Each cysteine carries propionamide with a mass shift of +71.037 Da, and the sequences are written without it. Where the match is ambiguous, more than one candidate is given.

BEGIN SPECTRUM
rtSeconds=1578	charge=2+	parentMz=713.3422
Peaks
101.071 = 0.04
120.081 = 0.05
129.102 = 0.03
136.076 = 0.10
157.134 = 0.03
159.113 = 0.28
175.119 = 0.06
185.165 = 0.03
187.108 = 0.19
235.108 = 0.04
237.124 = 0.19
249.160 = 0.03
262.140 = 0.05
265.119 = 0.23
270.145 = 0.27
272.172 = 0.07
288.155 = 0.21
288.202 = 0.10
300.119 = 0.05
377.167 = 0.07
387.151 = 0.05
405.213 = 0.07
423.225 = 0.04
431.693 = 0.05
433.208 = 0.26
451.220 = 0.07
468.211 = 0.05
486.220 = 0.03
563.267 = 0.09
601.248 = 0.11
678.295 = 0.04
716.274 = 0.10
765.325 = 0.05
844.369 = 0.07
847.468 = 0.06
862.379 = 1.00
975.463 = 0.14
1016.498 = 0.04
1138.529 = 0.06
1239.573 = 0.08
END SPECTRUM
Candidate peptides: {"SVTYIPSDSVDDK": "secure, 99%"}
Modifications: none
Mass error: +1.9 ppm
Backbone bonds with an ion: 9 of 12
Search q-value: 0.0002
Peak identities: y8 (862.379); a2 (159.113); b3-H2O (270.145); b4-H2O (433.208); int(TY) (265.119); b3 (288.155); b2 (187.108); int(TY-CO) (237.124); y9 (975.463); int(PSDSVD) (601.248); imm(Y) (136.076); y5 (563.267); y11 (1239.573); b4 (451.220); y3 (377.167); y8-H2O (844.369); y10 (1138.529); int(PSD) (300.119); y7 (765.325); y8^2 (431.693); int(PSDS) (387.151); y2 (262.140); y6 (678.295); a4 (423.225); int(PSDSV) (486.220); y1-H2O (129.102)

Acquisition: Proteolytic enzyme: trypsin. Instrument for these spectra: Q Exactive.